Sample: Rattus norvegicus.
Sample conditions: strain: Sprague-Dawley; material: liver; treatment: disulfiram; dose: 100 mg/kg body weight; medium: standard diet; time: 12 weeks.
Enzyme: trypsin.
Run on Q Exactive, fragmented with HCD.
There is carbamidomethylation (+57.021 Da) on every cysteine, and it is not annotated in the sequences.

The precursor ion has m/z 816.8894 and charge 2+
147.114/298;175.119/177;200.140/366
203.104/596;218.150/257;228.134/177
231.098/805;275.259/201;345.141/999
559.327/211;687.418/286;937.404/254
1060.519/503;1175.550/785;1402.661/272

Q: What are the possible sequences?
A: TENLDDEEKLNNAK (confidence 0.99)

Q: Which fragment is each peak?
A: 345.141 -> b3; 231.098 -> b2; 1175.550 -> y10; 203.104 -> a2; 1060.519 -> y9; 200.140 -> y2-H2O; 147.114 -> y1; 687.418 -> y6; 1402.661 -> y12; 218.150 -> y2; 559.327 -> y5; 228.134 -> int NL

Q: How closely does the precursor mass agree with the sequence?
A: Calc. m/z 816.8892, error +0.2 ppm.

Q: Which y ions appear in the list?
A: y1, y2, y5, y6, y9, y10 and y12.

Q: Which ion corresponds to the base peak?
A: At m/z 345.141 the ion is b3, which denotes the first 3 residues (TEN), charge 1+.